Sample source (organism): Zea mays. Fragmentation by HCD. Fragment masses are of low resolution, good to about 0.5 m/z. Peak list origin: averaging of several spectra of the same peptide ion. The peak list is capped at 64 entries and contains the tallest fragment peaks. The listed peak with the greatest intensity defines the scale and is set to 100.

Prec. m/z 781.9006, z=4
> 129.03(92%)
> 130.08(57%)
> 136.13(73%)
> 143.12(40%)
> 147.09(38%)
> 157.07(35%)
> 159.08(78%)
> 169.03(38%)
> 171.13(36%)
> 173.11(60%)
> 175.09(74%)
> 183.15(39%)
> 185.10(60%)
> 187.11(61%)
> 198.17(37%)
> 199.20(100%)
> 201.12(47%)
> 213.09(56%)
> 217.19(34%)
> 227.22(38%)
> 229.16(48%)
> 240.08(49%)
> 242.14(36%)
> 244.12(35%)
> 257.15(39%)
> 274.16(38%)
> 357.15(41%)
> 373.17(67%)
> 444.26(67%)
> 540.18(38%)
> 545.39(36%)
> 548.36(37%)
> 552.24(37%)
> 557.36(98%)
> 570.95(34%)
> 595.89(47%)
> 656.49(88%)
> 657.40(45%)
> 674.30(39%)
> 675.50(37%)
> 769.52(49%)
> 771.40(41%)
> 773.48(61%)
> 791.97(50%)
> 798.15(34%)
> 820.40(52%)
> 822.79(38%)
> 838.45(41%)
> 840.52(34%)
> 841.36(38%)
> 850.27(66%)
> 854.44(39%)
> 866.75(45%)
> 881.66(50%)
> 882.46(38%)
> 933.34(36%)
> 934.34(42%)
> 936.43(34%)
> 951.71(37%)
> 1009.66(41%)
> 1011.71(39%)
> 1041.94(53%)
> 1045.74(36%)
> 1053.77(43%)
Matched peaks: 175.09 y1 +R, 373.17 y3 +PT, 444.26 y4 +A, 557.36 y5 +L, 656.49 y6 +V, 769.52 y7 +L, 840.52 y8 +A, 173.11 b2 +TA, 274.16 b3 +T, 838.45 b8, 157.07 y1-H2O, 136.13 Imm-Y, 657.40 y6 13C
Proposed peptide: TATFC(cam)SGILQQLDYGLVEC(cam)QALVLAPTR (90%)
Formula: C137H222N36O43S2
Calculated mass: 3123.5733 Da
Explained intensity: 25%
Protein match: Eukaryotic initiation factor 4A (Q41741)
Taxon: Zea mays
Order not fixed by the main ion series: T1-A2, F4-I8, L9-Q20, P26-T27